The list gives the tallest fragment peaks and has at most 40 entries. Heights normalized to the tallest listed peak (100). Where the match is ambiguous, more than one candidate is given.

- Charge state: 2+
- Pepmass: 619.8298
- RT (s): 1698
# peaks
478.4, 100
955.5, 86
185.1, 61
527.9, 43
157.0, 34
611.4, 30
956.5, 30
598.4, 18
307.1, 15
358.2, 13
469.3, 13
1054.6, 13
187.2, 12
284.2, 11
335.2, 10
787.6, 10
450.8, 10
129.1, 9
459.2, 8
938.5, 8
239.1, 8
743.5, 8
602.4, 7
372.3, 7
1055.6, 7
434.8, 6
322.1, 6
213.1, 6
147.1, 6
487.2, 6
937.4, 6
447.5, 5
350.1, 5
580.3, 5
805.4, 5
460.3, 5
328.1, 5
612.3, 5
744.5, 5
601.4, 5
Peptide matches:
  AIVPDHFTPNK (prob. 99%)
Mods: none
Formula: C57H87N15O16
Calculated monoisotopic mass: 1237.6455 Da
Explained intensity: 72%
Bond coverage: 6 of 10
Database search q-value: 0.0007
Cleavage: one end was not made by the enzyme
Order taken from the database: A1-I2, P4-D5, H6-F7, P9-N10
Peak annotations:
129.1,y1-H2O
147.1,y1
157.0,a2
185.1,b2
284.2,b3
358.2,y3
372.3,y6++
459.2,y4
469.3,y8-H2O++
478.4,y8++
527.9,y9++
743.5,y6
744.5,y6 M+1
937.4,y8-H2O
938.5,y8-NH3
955.5,y8
956.5,y8 M+1
1054.6,y9
1055.6,y9 M+1

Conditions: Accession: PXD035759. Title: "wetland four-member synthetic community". Conditions of this sample: organism: Ruminiclostridium cellulolyticum + Desulfovibrio vulgaris + Methanospirillum hungatei + Methanosaeta concilii; strain: H10 + Hildenborough + JF-1 + GP6; material: cells (quad-culture cell pellet); medium: modified VM medium with 10 g/L cellulose. Enzyme: trypsin. Acquired on LTQ Orbitrap Elite with HCD. Low-resolution MS/MS; allow 0.5 m/z on fragment masses.